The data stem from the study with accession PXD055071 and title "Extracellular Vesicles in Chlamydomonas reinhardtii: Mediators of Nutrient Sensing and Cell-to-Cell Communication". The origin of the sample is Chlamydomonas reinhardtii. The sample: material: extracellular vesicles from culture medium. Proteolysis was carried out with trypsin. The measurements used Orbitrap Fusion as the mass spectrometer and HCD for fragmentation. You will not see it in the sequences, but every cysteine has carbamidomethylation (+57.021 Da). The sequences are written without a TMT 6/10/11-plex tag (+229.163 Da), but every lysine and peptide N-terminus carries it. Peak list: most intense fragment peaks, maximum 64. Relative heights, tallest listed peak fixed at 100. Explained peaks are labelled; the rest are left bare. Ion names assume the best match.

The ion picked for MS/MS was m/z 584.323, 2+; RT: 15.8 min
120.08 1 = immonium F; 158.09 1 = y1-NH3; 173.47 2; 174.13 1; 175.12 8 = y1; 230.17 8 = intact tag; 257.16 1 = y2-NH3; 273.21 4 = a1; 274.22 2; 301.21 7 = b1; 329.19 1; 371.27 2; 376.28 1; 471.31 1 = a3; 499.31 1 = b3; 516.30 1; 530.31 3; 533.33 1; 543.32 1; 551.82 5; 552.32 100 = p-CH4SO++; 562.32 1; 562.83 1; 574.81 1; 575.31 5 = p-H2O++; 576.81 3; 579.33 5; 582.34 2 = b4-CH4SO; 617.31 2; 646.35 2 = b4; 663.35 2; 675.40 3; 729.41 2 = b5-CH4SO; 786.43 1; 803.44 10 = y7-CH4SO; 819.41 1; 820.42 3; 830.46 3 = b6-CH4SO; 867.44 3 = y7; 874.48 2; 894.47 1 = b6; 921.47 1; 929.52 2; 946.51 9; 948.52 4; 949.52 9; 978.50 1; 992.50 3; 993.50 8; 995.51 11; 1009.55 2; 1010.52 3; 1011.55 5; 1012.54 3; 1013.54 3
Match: APTM(ox)FTVR (probable)
Modifications: oxidation on M4
Monoisotopic mass: 1166.6321 Da
Explained intensity: 60%
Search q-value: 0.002